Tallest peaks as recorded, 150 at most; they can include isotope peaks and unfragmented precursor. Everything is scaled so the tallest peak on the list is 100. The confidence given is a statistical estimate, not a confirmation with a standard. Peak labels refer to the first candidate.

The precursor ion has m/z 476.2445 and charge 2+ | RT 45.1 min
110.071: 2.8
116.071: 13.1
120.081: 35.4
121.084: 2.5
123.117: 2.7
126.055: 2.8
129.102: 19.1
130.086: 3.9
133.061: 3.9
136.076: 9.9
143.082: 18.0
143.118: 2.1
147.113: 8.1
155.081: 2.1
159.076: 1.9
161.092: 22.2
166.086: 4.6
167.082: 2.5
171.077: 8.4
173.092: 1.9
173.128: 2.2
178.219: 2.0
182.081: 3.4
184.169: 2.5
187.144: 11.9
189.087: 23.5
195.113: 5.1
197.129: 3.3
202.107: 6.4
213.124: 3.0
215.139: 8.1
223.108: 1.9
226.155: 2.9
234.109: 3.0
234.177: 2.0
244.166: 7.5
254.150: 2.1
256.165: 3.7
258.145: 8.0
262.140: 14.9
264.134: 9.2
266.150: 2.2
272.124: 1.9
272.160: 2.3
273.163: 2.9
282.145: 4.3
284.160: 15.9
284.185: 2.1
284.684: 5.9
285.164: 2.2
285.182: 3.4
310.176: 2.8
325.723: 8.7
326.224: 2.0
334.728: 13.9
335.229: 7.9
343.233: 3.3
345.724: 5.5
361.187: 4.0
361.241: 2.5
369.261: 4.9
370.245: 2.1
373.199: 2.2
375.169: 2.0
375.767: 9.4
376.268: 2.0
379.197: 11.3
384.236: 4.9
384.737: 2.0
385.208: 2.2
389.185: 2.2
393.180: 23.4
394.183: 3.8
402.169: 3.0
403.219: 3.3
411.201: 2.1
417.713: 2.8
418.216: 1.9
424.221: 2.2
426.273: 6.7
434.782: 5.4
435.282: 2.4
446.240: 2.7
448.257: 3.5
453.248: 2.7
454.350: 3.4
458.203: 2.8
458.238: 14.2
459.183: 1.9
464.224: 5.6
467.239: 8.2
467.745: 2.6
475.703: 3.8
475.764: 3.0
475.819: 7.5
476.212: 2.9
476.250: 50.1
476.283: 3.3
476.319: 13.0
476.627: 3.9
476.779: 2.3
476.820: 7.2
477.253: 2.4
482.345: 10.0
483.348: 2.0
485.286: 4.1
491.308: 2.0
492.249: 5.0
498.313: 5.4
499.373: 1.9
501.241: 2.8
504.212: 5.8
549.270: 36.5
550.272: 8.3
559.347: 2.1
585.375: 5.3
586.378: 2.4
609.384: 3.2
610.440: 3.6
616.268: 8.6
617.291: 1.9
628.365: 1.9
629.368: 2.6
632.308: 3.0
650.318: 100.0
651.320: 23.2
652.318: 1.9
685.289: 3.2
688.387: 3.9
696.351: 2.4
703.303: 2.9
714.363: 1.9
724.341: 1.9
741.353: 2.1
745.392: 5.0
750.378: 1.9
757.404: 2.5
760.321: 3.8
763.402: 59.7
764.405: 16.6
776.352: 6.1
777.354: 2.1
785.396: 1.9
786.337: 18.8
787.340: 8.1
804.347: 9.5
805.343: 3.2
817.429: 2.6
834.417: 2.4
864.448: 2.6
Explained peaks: 129.102 [y1-H2O] | 130.086 [y1-NH3] | 147.113 [y1] | 159.076 [int. TG] | 161.092 [a2] | 171.077 [b2-H2O] | 187.144 [int. TI-CO] | 189.087 [b2] | 197.129 [int. TI-H2O] | 215.139 [int. TI] | 254.150 [int. ITG-H2O] | 258.145 [int. TGV] | 262.140 [y2] | 272.160 [int. ITG] | 284.160 [b3-H2O] | 285.164 [b3-H2O isotope] | 373.199 [y7-H2O++] | 375.169 [y3-H2O] | 385.208 [b4-H2O] | 389.185 [int. TGVM] | 393.180 [y3] | 394.183 [y3 isotope] | 403.219 [b4] | 467.239 [p-H2O++] | 467.745 [p-H2O++ isotope] | 492.249 [y4] | 549.270 [y5] | 550.272 [y5 isotope] | 632.308 [y6-H2O] | 650.318 [y6] | 651.320 [y6 isotope] | 652.318 [y6 2nd isotope] | 745.392 [y7-H2O] | 763.402 [y7] | 764.405 [y7 isotope] | 864.448 [y8]
Peptide matches:
- STITGVMDK 0.99
PTMs: none
Molecular formula: C39H70N10O15S
Monoisotopic mass: 950.4743 Da
Error: +0.2 ppm
Backbone bonds with an ion: 8 of 8
Organism: Homo sapiens
Neutral mass: 950.474 Da
Order taken from the database: none

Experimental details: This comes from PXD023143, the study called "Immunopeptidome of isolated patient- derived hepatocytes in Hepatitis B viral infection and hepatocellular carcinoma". Sample species: Homo sapiens. The sample: extract: HLA-I bound peptides (immunoprecipitation). Enzyme: none (no digestion step). Instrument: Orbitrap Fusion Lumos (fragmentation by HCD).